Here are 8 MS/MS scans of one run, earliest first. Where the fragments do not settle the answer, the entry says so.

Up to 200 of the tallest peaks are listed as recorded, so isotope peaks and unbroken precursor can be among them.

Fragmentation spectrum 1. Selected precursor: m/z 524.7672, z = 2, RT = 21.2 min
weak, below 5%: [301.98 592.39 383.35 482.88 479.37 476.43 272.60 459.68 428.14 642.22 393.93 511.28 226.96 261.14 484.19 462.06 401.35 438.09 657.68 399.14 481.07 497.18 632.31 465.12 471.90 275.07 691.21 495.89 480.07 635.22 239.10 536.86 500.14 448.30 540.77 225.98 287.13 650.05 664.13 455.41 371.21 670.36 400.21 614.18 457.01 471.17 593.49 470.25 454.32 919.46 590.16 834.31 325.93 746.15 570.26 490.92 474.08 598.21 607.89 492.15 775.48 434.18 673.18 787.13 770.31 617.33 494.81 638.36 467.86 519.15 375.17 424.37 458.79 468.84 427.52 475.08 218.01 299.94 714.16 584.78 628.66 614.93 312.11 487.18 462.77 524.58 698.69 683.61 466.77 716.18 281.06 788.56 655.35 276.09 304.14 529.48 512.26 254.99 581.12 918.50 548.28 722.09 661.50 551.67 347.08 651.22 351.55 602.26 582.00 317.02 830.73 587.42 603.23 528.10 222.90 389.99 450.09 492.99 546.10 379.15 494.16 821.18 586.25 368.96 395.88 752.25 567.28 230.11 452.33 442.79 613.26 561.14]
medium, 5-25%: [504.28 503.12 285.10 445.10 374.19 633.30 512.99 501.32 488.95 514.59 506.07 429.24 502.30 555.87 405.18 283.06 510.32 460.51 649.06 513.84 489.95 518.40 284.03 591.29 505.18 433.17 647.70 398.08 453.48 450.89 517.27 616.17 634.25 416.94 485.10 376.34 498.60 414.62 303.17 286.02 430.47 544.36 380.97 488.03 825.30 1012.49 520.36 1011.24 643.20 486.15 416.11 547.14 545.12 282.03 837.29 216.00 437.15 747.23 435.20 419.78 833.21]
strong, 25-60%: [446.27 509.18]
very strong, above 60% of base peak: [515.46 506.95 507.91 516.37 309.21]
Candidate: TNSLISGDNK
P(correct): 85%
Elemental formula: C42H73N13O18
Observed mass: 1047.520 Da
Order taken from the database: T1-S3, I5-S6, G7-D8, N9-K10
Interpreted peaks:
515.46 precursor-H2O++
503.12 y5-NH3
285.10 b3-H2O
633.30 y6
433.17 y4
398.08 b4-H2O
616.17 b6 or y6-NH3
634.25 y6 M+1
303.17 b3
261.14 y2
434.18 y4 M+1

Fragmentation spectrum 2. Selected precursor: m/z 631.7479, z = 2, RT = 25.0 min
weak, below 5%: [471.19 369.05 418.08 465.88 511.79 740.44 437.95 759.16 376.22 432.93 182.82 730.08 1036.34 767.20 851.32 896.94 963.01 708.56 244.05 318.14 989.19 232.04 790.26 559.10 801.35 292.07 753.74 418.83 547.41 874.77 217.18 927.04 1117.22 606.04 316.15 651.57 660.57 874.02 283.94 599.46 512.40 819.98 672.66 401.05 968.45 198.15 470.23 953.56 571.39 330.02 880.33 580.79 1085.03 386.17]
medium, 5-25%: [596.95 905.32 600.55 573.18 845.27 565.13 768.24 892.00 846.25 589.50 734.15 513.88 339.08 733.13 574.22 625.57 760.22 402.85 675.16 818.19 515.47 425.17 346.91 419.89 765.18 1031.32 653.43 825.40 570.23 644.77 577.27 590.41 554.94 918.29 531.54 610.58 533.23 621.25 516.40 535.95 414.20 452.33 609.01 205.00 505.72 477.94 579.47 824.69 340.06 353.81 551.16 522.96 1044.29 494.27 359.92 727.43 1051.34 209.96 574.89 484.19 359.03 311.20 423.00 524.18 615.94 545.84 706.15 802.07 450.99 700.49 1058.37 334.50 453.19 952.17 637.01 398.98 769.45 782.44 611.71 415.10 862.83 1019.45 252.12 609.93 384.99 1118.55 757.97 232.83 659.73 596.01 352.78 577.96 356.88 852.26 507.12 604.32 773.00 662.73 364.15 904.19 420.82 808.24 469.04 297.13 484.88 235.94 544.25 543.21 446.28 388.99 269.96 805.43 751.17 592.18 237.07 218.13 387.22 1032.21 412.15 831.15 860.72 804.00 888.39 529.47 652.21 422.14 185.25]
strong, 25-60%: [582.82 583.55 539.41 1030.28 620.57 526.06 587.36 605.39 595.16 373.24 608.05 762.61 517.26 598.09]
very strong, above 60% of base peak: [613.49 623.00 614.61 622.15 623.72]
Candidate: no peptide assigned
Observed mass: 1261.481 Da

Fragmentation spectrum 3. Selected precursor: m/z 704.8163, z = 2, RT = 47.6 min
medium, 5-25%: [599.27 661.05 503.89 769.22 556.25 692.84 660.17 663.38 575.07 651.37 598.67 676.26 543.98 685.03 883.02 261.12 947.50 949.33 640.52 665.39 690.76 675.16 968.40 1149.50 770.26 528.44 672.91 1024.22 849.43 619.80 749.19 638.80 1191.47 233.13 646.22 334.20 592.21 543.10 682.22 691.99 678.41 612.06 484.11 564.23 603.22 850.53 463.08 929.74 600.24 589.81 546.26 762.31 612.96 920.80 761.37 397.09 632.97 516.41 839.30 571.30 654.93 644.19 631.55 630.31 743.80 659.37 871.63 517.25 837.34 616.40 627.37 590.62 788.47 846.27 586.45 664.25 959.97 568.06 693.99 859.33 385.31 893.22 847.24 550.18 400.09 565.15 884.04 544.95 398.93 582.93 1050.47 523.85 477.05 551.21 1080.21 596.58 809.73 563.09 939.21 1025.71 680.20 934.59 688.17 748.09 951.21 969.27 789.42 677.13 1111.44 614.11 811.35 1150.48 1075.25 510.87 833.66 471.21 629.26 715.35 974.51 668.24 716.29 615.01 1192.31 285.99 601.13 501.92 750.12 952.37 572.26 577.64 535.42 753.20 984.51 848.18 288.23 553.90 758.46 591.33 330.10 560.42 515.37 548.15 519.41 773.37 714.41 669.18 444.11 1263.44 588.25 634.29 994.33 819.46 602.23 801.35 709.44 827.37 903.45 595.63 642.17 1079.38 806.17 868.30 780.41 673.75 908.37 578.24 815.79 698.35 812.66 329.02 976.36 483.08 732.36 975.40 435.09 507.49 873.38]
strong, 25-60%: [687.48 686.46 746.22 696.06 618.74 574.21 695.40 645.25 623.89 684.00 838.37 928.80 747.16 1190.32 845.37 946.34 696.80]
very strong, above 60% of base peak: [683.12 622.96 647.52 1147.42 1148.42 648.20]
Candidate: FADETVFDSSYK
P(correct): 98%
Elemental formula: C64H89N13O23
Observed mass: 1407.618 Da
Order taken from the database: F1-A2, S10-K12
Interpreted peaks:
746.22 y6
696.06 precursor-H2O++
645.25 b6-H2O
747.16 y6 M+1
1190.32 y10
845.37 y7
946.34 y8
599.27 y5
947.50 y8 M+1
1191.47 y10 M+1
646.22 b6-H2O M+1
334.20 b3
484.11 y4
564.23 b5
463.08 b4
600.24 y5 M+1
546.26 b5-H2O
397.09 y3
846.27 y7 M+1
994.33 b9-H2O
827.37 y7-H2O
435.09 a4

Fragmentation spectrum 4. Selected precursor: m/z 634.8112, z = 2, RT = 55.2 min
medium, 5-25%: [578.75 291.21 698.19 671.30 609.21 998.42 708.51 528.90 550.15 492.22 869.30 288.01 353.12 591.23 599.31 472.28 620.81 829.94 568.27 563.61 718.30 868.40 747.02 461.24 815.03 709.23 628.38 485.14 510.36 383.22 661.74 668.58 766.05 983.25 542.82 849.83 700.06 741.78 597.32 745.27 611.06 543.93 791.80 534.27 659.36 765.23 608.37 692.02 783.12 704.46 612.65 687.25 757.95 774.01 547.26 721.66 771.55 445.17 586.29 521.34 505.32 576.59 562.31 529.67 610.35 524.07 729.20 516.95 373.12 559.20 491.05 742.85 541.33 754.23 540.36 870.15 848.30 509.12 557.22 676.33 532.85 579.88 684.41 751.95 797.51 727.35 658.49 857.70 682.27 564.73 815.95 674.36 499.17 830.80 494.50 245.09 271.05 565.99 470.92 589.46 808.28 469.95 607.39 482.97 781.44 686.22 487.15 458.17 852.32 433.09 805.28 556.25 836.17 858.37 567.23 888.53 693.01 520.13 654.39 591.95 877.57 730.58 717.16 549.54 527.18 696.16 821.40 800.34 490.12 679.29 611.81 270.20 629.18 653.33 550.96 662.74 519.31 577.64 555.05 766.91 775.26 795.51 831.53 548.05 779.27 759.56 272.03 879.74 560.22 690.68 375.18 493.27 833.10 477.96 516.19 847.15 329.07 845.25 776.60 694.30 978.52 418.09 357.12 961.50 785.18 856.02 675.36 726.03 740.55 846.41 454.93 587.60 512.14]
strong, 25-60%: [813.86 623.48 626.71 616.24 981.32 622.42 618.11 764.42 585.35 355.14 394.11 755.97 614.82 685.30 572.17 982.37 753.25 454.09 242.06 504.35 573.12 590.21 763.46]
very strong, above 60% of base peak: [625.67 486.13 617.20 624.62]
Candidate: WTLDYEGIGSK
P(correct): 70%
Observed mass: 1267.608 Da
Interpreted peaks:
625.67 precursor-H2O++
981.32 y9
982.37 y9 M+1
753.25 y7
590.21 y6
291.21 y3
288.01 b2
868.40 y8
461.24 y5
383.22 b3-H2O
754.23 y7 M+1
808.28 b6
679.29 b5
516.19 b4
978.52 b8

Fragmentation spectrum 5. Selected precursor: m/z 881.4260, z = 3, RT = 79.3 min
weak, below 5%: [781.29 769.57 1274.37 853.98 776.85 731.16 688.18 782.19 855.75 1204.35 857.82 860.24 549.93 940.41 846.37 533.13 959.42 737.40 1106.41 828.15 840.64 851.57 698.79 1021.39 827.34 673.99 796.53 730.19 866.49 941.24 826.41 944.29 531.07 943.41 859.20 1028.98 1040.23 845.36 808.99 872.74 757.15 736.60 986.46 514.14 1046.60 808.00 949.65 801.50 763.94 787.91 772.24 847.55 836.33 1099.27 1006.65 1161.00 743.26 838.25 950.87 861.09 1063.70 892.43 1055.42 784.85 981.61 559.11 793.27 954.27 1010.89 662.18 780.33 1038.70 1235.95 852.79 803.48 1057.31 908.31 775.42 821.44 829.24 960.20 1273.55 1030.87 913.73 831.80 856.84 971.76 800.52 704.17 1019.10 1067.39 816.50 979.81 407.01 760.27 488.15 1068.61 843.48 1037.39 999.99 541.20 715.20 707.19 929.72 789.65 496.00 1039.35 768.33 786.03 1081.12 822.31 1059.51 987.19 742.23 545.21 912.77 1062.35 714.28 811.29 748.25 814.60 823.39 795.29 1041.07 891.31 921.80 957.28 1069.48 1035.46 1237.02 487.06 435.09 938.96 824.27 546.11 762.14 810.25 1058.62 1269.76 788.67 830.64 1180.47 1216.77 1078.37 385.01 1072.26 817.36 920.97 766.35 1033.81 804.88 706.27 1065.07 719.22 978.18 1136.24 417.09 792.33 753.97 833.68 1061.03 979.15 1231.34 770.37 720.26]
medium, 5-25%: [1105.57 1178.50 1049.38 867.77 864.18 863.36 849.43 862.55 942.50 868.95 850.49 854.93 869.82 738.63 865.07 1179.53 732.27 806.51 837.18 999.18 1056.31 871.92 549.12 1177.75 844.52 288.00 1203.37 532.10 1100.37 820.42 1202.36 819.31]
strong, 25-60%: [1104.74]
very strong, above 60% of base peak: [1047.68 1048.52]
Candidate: DGDFNPLMTLYLTDTTSPDEIKR
P(correct): 90%
Elemental formula: C115H180N28O41S
Observed mass: 2641.256 Da
Order taken from the database: D1-D3, P6-L7, M8-D14, S17-R23
Interpreted peaks:
1047.68 y18++
1104.74 y19++
1178.50 y20++
849.43 b15++
942.50 y16++
844.52 y7
845.36 y7 M+1
1046.60 y9

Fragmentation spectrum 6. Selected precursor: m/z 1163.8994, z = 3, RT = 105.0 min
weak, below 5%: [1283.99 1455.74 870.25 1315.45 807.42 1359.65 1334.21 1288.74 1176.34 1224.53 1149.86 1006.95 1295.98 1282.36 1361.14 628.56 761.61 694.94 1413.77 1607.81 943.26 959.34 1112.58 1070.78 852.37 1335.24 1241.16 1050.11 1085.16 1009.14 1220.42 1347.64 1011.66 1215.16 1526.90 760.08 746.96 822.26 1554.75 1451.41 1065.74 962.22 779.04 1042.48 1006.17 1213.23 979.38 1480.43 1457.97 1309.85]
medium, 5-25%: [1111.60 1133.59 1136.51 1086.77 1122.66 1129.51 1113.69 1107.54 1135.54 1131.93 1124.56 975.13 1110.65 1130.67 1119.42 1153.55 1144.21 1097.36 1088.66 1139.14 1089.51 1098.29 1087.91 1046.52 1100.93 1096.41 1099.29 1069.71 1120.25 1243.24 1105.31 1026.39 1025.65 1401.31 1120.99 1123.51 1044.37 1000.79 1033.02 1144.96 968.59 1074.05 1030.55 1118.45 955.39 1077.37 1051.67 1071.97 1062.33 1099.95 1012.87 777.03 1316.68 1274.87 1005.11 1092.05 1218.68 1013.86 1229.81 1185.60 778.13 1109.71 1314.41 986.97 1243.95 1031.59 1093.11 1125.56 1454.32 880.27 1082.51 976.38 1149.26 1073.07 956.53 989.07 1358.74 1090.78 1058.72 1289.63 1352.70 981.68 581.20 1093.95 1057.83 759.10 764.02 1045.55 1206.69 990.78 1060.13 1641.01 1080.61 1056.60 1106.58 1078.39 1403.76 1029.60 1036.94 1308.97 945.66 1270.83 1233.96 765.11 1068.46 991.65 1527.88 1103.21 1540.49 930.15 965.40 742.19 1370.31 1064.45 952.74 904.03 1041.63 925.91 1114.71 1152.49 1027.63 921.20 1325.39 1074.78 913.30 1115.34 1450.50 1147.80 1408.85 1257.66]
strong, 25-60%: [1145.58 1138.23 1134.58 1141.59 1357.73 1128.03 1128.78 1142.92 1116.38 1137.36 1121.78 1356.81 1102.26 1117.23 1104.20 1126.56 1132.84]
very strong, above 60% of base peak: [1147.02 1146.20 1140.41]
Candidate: no reliable match
Observed mass: 3488.676 Da

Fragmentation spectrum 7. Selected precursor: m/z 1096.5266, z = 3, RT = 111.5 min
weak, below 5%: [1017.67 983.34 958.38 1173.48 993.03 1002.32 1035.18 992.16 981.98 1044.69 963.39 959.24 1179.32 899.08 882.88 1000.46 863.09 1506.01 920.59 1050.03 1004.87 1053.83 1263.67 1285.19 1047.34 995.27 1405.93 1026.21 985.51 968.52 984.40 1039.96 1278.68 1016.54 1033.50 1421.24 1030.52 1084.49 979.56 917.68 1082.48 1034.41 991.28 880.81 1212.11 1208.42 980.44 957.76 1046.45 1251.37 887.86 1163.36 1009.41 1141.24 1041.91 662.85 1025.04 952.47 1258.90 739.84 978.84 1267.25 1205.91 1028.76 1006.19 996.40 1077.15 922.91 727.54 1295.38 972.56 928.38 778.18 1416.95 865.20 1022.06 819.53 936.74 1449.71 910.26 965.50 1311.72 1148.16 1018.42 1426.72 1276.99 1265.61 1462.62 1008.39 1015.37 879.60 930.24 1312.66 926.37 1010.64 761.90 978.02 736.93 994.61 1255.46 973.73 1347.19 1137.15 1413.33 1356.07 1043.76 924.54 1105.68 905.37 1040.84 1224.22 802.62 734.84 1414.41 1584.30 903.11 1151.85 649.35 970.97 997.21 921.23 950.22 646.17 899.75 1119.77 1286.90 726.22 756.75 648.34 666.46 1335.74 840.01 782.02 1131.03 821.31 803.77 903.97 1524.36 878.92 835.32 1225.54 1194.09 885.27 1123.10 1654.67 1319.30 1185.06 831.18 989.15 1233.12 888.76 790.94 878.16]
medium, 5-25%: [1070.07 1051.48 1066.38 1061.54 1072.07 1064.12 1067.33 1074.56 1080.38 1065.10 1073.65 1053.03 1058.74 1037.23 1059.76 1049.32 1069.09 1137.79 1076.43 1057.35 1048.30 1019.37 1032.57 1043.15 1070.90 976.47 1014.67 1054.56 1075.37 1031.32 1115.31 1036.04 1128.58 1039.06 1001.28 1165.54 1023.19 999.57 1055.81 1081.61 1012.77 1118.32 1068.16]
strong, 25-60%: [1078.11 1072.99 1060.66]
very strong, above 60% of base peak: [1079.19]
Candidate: no reliable match
Observed mass: 3286.558 Da

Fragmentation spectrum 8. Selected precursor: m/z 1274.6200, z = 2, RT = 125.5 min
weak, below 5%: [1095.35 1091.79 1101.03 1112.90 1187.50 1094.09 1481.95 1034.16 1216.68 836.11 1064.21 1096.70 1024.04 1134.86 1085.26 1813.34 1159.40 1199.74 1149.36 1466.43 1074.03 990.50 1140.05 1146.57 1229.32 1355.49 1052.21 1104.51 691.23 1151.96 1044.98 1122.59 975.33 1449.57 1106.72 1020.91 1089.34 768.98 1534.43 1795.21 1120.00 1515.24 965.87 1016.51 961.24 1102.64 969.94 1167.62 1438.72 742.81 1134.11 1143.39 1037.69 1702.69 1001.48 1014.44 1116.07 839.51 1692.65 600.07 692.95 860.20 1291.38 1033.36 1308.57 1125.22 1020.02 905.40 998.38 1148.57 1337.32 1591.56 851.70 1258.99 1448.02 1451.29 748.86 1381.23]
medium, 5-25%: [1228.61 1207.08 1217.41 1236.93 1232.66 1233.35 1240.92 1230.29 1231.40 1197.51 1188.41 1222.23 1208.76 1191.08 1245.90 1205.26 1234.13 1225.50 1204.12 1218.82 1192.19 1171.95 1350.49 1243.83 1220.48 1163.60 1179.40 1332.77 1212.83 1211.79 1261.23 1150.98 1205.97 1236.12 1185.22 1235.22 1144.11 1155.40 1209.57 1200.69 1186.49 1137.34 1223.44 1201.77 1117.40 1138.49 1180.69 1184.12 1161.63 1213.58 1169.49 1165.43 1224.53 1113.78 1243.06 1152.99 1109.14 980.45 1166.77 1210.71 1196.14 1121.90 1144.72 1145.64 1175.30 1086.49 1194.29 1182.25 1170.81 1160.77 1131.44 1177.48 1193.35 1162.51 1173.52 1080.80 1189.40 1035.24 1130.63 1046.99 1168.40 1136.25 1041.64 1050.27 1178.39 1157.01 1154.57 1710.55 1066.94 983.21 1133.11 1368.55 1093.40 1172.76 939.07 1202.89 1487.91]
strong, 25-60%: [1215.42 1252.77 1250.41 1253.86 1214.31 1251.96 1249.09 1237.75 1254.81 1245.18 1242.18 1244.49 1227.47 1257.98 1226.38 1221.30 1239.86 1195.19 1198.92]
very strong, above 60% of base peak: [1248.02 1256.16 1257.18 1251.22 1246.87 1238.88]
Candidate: unidentified
Observed mass: 2547.225 Da

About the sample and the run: Proteins were subjected to digestion with trypsin. Note that fragmentation was by CID. Fragment masses are of low resolution, good to about 0.5 m/z.